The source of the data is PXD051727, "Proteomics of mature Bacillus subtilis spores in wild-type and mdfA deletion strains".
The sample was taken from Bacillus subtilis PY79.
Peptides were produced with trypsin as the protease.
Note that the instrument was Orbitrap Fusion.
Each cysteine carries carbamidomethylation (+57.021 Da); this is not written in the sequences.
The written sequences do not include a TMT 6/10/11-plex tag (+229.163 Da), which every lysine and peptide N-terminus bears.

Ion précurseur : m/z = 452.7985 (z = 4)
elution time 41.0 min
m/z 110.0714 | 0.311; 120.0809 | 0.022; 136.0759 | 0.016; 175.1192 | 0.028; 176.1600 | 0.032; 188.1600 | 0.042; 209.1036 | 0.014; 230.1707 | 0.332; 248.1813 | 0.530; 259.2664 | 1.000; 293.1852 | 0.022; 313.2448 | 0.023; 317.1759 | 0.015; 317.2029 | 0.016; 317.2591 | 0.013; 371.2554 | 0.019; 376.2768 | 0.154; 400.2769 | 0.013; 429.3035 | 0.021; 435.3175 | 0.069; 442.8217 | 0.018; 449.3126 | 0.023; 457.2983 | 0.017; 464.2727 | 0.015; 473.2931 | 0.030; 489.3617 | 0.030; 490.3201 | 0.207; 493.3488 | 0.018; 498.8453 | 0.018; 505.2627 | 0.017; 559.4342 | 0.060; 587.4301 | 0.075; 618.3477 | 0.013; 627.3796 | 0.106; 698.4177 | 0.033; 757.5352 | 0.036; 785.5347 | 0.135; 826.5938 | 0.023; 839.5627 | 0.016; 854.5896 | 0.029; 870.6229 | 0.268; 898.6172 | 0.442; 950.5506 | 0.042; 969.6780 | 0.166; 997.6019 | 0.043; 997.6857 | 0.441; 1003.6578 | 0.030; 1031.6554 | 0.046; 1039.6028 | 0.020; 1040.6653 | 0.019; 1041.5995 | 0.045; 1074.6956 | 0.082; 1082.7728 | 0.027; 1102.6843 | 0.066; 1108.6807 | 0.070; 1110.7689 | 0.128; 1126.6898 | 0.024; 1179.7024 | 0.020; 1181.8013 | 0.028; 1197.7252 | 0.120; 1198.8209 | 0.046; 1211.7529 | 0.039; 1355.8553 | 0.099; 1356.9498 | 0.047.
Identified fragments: 376.2768 is y1 +K, 490.3201 is y2 +N, 627.3796 is y3 +H, 698.4177 is y4 +A, 587.4301 is b1 +K, 785.5347 is b3 +PT, 898.6172 is b4 +L, 997.6857 is b5 +V, 1110.7689 is b6 +I, 1181.8013 is b7 +A, 473.2931 is y2-NH3, 559.4342 is a1, 757.5352 is a3, 870.6229 is a4, 1082.7728 is a6, 110.0714 is H immonium, 230.1707 is tag ion
Call: KPTLVIAHNK [0.99]
Modifications: only the fixed ones | Elemental formula: C75[13C]12H149N18[15N]3O19 | Calculated monoisotopic mass: 1807.1652 Da | Intensity explained: 47% | Bond coverage: 8 of 9 | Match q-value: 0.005 | Protein match: UvrABC system protein B (uvrB, P37954) | Residues: 58-67 | Organism: Bacillus subtilis | Neutral mass: 1807.165 Da | Residues the ladder does not order: P2-T3